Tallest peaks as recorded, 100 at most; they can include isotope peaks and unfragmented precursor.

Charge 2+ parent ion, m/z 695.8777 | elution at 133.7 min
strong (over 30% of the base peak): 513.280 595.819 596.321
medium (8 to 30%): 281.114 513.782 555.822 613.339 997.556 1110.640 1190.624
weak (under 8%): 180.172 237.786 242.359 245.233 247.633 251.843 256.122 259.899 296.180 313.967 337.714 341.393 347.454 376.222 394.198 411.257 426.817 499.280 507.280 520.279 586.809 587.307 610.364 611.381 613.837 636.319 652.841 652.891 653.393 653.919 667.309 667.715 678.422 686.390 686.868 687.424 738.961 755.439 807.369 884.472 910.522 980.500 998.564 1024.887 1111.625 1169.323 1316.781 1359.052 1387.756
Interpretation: SLPIKESEIIDF, probability 0.99
PTMs: none
Formula: C64H103N13O21
Calculated mass: 1389.7391 Da
Precursor error: +1.2 ppm
Intensity explained: 68%
Backbone bonds with an ion: 7 of 11
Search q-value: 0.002
From protein: Small ribosomal subunit protein uS5 (RPS2, P15880)
Location: 85-96
Organism: Homo sapiens
Residues the ladder does not order: S1-L2, P3-I4, K5-S7
Ions assigned:
281.114,y2
394.198,y3
411.257,b4
499.280,b9(2+)
507.280,y4
555.822,b10(2+)
586.809,y10-H2O(2+)
587.307,y10-H2O(2+) M+1
595.819,y10(2+)
596.321,y10(2+) M+1
613.339,b11(2+)
613.837,b11(2+) M+1
636.319,y5
686.868,prec-H2O(2+)
755.439,b7
884.472,b8
980.500,y8
997.556,b9
998.564,b9 M+1
1110.640,b10
1190.624,y10

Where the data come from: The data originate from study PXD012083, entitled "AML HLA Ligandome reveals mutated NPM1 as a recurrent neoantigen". Biological source: Homo sapiens. Experimental condition: material: peripheral blood mononuclear cells; clinical group: acute myeloid leukemia; extract: HLA-bound peptides (immunoprecipitation). The peptides were analyzed without enzymatic digestion. Fragmentation used: CID.